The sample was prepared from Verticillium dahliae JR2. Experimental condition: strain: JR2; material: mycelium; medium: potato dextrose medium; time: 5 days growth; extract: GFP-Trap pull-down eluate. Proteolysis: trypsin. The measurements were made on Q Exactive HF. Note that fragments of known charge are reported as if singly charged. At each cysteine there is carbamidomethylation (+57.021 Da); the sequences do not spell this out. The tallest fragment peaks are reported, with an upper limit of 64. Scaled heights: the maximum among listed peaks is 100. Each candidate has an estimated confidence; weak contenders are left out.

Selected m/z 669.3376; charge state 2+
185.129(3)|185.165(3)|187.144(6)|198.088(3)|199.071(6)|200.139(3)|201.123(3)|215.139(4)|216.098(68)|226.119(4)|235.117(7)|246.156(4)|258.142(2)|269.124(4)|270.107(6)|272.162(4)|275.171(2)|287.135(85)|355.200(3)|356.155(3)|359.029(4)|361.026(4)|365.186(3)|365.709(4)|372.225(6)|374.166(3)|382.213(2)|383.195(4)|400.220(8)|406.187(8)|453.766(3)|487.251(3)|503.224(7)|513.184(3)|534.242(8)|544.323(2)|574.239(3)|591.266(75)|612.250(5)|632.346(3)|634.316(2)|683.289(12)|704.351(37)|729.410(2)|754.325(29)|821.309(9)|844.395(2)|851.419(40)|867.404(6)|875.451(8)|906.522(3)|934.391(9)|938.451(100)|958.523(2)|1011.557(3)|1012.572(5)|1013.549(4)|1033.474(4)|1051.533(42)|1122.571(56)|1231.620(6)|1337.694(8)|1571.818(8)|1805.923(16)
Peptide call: SQALSFLGQCAR - 99%
Molecular formula: C56H92N18O18S
Calculated monoisotopic mass: 1336.6558 Da
Mass error: +3.6 ppm
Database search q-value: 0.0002
Measured neutral mass: 1336.661 Da
Order taken from the database: S1-Q2, A11-R12
Identified fragments:
  246.156 y2
  406.187 y3
  534.242 y4
  591.266 y5
  704.351 y6
  851.419 y7
  938.451 y8
  1051.533 y9
  1122.571 y10
  216.098 b2
  287.135 b3
  400.220 b4
  487.251 b5
  634.316 b6
  574.239 y5-17
  198.088 b2-18
  199.071 b2-17
  269.124 b3-18
  270.107 b3-17
  383.195 b4-17
  372.225 a4
  185.129 int. AL
  201.123 int. LS
  272.162 int. ALS